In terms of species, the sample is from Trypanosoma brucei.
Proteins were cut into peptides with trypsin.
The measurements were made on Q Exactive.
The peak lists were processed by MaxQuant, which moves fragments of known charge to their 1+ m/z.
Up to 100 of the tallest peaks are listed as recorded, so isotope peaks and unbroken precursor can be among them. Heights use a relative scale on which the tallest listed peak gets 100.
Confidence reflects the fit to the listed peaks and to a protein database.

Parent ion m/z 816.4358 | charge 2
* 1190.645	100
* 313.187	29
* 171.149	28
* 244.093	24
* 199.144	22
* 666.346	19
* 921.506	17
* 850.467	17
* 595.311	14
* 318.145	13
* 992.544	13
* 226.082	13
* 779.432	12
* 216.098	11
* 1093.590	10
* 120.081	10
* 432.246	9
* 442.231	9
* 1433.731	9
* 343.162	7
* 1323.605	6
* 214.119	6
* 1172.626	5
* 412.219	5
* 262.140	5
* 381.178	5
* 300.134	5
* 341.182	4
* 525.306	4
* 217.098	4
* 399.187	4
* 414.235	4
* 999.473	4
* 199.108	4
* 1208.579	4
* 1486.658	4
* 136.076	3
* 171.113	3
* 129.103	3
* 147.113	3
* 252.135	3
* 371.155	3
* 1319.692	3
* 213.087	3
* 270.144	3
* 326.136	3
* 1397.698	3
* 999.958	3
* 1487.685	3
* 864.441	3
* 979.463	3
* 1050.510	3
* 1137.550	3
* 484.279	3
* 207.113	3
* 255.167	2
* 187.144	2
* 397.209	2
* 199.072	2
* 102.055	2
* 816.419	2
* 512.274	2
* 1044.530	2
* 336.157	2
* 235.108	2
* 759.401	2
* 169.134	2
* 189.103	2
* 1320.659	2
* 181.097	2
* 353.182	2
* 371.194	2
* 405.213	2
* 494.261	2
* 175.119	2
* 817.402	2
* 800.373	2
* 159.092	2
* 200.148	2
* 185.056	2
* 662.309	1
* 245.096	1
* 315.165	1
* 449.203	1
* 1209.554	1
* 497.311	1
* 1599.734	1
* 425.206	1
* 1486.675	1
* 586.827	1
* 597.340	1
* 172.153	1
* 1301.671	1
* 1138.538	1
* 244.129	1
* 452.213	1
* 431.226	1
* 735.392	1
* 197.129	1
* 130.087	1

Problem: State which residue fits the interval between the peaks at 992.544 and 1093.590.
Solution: Delta = 101.046; match: threonine (T) (residue mass 101.048).

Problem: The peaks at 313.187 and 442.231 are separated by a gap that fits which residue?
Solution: Peak-to-peak difference 129.044; matches glutamate (E), residue mass 129.043.

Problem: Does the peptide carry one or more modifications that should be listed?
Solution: No, none to report.

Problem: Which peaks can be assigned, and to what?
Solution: y1 +K 147.113; y2 +D 262.140; y4 +GL 432.246; y5 +Y 595.311; y6 +A 666.346; y7 +L 779.432; y8 +A 850.467; y9 +A 921.506; y10 +A 992.544; y11 +T 1093.590; y12 +P 1190.645; y13 +E 1319.692; y14 +N 1433.731; b2 +VV 199.144; b3 +N 313.187; b4 +E 442.231; y1-18 129.103; y1-17 130.087; y2-18 244.129; y4-18 414.235; y12-18 1172.626; y13-18 1301.671; b4-17 425.206; a2 171.149; int GL 171.113; int PT-18 181.097; int PT 199.108; int AY-28 207.113; int VN 214.119; int NE-28 216.098; int NE-18 226.082; int AY 235.108; int NE 244.093; int PTA-18 252.135; int PTA 270.144; int TAAA 315.165; int PTAA 341.182; int VNE 343.162; int EPTA 399.187; int LAYG 405.213; int PTAAA 412.219; int YGLD 449.203; int PTAAAL 525.306; Imm-E 102.055; Imm-Y 136.076; a2 M+1 172.153; b2 M+1 200.148; int NE M+1 245.096

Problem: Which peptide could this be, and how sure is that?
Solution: VVNEPTAAALAYGLDK
Estimated confidence: near certain
Lower-ranked matches: nothing close

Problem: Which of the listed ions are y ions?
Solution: y1, y2, y4, y5, y6, y7, y8, y9, y10, y11, y12, y13 and y14.

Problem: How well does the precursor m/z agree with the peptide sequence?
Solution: m/z calculated: 816.4356. Resulting error: +0.3 ppm.